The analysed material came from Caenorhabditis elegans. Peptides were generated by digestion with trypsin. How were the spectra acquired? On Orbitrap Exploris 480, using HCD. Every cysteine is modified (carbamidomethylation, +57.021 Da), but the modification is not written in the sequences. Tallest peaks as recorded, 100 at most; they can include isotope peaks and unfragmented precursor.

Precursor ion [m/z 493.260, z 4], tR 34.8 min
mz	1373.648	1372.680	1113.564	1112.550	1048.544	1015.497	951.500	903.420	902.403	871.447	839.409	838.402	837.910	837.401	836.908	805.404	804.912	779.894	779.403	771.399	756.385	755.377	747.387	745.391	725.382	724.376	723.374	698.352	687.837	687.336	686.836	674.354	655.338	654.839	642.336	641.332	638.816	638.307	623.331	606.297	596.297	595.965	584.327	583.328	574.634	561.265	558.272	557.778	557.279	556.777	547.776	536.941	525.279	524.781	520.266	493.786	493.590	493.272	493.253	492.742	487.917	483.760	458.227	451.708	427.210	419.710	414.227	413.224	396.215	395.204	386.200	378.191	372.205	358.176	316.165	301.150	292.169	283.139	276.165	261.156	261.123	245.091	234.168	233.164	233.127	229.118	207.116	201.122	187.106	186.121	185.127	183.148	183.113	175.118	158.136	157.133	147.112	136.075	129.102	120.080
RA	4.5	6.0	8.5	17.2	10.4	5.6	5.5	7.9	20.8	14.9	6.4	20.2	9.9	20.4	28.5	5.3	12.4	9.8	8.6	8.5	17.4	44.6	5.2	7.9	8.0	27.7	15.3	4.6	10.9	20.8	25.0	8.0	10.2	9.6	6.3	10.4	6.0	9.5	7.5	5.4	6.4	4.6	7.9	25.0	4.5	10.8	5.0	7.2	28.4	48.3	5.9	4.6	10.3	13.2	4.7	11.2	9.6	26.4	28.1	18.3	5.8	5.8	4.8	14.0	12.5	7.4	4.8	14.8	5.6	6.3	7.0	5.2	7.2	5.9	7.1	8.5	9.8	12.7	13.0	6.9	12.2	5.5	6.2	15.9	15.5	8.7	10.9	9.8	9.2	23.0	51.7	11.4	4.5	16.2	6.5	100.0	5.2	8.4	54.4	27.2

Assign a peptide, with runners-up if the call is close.
LALDGKPYPLM[Oxidation]GDGLHTR
Confidence in the match: confident, 99%

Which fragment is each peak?
a(2): 157.133
b(2): 185.127
y(10)^2: 556.777
y(7): 755.377
y(15)^2: 836.908
y(10)^2 M+1: 557.279
y(5): 583.328
y(12)^2: 686.836
internal GK: 186.121
y(8): 902.403
y(12)^2 M+1: 687.336
y(7) M+1: 756.385
y(10): 1112.550
y(1): 175.118
internal PY-28: 233.127
y(3): 413.224
y(8)^2: 451.708
y(10)-64^2: 524.781
y(2): 276.165
internal PY: 261.123
y(3)^2: 207.116
y(12)^2 M+2: 687.837
y(10)-64: 1048.544
y(10)-64^2 M+1: 525.279
y(12)-64^2 M+1: 655.338
internal LD-28: 201.122
y(5)^2: 292.169
y(12)-64^2: 654.839
y(11)^2: 638.307
internal LD: 229.118
b(15)^2: 779.403
internal DGK: 301.150
imm Y: 136.075
y(5) M+1: 584.327
y(8)-64^2: 419.710
y(10)^2 M+2: 557.778
a(2) M+1: 158.136
y(16)^3 M+1: 596.297
y(12): 1372.680
internal PYP: 358.176
y(10)-18^2: 547.776
y(9): 1015.497
y(9)-64: 951.500
y(7)^2: 378.191
y(15)^3: 558.272
y(3) M+1: 414.227
y(12)^3: 458.227
y(6): 698.352
y(16)^3: 595.965

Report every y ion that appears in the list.
y1, y2, y3, y5, y6, y7, y8, y9, y10, y11, y12, y15 and y16.

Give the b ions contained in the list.
b2 and b15.